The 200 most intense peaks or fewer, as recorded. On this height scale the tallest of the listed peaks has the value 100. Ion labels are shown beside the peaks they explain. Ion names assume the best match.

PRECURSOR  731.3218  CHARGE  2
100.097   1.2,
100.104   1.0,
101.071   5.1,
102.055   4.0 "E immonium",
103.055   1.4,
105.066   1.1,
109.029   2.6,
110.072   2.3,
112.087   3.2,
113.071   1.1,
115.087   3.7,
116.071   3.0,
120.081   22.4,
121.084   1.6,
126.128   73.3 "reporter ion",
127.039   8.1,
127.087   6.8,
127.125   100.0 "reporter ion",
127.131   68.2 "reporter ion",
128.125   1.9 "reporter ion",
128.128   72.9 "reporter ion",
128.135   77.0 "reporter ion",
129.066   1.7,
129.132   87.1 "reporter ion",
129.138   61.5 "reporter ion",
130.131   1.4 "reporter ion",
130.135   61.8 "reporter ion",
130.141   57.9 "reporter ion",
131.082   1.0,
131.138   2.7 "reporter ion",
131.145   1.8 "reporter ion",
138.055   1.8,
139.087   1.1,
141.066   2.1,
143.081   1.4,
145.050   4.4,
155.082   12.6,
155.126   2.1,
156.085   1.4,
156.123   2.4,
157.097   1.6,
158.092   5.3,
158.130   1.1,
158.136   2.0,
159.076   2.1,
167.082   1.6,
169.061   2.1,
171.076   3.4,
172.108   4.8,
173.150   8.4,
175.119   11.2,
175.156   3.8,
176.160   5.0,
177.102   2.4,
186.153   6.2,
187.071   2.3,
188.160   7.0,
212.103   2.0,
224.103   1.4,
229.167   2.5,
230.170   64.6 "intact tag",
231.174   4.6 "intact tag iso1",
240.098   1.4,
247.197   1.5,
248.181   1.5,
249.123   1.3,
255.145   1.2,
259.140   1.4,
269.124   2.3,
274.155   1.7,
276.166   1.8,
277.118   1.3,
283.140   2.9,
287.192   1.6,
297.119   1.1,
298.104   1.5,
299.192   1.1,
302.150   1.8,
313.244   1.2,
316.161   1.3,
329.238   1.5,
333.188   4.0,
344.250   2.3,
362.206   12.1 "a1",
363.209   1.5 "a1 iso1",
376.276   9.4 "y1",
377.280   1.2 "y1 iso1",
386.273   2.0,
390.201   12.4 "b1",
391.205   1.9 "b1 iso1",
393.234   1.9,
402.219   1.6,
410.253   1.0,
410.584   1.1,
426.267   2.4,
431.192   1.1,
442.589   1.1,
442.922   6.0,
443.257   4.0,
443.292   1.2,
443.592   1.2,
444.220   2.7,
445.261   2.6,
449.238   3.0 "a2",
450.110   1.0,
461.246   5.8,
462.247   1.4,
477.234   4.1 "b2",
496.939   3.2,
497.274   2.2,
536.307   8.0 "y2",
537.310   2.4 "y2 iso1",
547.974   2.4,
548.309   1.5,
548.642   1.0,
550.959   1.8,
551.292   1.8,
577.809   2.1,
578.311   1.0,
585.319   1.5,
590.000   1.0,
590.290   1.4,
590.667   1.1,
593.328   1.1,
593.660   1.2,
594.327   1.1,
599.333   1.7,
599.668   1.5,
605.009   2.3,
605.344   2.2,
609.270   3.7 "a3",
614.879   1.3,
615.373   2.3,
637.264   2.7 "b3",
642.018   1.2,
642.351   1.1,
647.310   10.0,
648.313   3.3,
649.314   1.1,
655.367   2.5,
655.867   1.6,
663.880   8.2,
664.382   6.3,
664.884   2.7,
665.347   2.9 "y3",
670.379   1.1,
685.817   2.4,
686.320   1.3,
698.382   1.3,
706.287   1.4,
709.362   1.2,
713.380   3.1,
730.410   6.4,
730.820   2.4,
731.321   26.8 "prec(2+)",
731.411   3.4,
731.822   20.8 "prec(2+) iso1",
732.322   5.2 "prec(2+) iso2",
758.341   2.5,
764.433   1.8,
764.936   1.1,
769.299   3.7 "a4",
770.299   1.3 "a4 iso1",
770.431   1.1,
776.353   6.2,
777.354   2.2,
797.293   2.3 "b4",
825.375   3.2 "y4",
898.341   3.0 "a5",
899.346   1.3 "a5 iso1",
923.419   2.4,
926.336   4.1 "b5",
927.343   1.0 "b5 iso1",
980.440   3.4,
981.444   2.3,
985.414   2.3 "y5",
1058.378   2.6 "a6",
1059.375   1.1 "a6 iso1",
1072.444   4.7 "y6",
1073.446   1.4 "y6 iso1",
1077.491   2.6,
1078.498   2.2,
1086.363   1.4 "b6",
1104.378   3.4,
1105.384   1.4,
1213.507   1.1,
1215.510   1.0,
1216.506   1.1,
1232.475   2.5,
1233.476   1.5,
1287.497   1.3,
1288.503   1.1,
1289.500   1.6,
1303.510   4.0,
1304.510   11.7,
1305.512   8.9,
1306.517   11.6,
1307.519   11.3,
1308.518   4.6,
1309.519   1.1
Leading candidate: [+229.1629]-C[+57.0215]SC[+57.0215]C[+57.0215]EC[+57.0215]K[+229.1629], probability 99%
Modifications: a TMT 6/10/11-plex tag on the N-terminus, carbamidomethylation on C1, carbamidomethylation on C3, carbamidomethylation on C4, carbamidomethylation on C6 and a TMT 6/10/11-plex tag on K7 | Molecular formula: C50[13C]8H98N14[15N]2O19S4 | Monoisotopic mass: 1460.6286 Da | Mass error: +0.3 ppm | Bond coverage: 6 of 6 | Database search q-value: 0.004 | Source protein: Collagen alpha-1(VI) chain (COL6A1, P12109) | Organism: Homo sapiens | Neutral mass: 1460.629 Da | Specificity: one end was not made by the enzyme

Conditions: The sample was obtained from Homo sapiens. Conditions of this sample: run type: fraction series; material: corneal stroma tissue (surgical lenticule); clinical group: myopia; tmt channels: low myopia (3 pools) and high myopia (3 pools); fraction: fraction 5. Enzymatic digestion was performed using trypsin. Acquired on Q Exactive with HCD.